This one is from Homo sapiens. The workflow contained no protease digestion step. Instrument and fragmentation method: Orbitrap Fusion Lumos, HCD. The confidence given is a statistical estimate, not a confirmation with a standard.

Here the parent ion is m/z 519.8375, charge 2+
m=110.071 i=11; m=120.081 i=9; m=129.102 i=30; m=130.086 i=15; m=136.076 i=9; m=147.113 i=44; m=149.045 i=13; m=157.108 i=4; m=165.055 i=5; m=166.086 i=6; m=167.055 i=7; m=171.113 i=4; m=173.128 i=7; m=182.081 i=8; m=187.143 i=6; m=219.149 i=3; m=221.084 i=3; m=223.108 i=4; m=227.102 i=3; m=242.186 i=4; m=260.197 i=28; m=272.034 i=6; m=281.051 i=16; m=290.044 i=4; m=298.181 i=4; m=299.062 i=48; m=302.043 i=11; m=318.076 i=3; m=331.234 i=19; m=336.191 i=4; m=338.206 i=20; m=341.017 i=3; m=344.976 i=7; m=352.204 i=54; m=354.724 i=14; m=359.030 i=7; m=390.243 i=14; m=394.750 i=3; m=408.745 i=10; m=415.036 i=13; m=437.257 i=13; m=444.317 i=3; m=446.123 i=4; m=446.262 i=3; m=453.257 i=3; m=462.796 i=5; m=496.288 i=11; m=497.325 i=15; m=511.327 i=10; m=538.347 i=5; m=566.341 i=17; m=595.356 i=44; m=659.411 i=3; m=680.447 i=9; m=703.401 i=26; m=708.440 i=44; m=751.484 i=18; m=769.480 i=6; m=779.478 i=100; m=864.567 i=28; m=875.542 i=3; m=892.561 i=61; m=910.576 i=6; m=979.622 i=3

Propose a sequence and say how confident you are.
RLPEVIALK
Estimated probability: 0.99

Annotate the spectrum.
y(1)-H2O 129.102
y(1)-NH3 130.086
y(1) 147.113
PE internal 227.102
y(2)-H2O 242.186
y(2) 260.197
b(5) 2+ 298.181
y(3) 331.234
b(6) 2+ 354.724
b(7) 2+ 390.243
y(4) 444.317
b(4) 496.288
p-NH3 2+ 511.327
b(5) 595.356
a(6) 680.447
b(6) 708.440
a(7) 751.484
y(7) 769.480
b(7) 779.478
a(8) 864.567
b(8)-NH3 875.542
b(8) 892.561
Probable second peptide in the scan: RPAQLHIGF (2+), giving y(1) 166.086, y(2) 223.108, y(3) 336.191, b(4) 453.257, b(5) 566.341, b(6) 703.401